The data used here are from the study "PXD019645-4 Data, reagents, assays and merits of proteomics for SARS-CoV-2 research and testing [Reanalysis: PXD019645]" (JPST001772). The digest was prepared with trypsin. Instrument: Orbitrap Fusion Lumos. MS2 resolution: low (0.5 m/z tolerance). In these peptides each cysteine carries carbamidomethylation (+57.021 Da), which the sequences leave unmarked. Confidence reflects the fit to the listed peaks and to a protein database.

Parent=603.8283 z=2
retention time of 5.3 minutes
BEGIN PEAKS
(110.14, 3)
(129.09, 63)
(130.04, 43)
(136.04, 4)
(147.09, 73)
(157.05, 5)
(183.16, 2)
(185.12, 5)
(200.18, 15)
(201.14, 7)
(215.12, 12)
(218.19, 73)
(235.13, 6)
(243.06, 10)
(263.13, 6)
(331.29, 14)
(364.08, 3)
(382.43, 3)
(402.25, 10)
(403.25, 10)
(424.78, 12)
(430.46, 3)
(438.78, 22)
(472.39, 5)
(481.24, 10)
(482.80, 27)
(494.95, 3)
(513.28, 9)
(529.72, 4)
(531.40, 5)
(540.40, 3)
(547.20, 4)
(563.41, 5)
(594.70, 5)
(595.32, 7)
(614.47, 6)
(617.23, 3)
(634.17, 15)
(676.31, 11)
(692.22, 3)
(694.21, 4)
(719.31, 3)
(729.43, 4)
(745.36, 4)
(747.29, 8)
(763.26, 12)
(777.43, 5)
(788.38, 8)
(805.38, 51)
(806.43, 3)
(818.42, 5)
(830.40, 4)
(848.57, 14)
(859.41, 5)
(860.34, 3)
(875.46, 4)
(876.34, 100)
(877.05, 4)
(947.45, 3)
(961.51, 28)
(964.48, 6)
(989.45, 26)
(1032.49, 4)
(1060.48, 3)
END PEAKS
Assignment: LENRYEALAK
Confidence in the match: very high
PTMs: none; Elemental formula: C53H87N15O17; Precursor mass error: +1.3 ppm; Share of listed intensity explained: 71%; Bond coverage: 7 of 9
Identified fragments: {"y1": 147.09, "y2": 218.19, "y3": 331.29, "y4": 402.25, "y8": 964.48, "y8²⁺": 482.80, "b2": 243.06, "b4": 513.28, "b5": 676.31, "b6": 805.38, "b6²⁺": 403.25, "b7": 876.34, "b7²⁺": 438.78, "b8": 989.45, "b9": 1060.48, "y1-H2O": 129.09, "y2-H2O": 200.18, "y8-NH3": 947.45, "b6-NH3": 788.38, "b7-NH3": 859.41, "a2": 215.12, "a8": 961.51, "a9": 1032.49, "immonium Y": 136.04, "b6 iso1": 806.43, "b7-NH3 iso1": 860.34}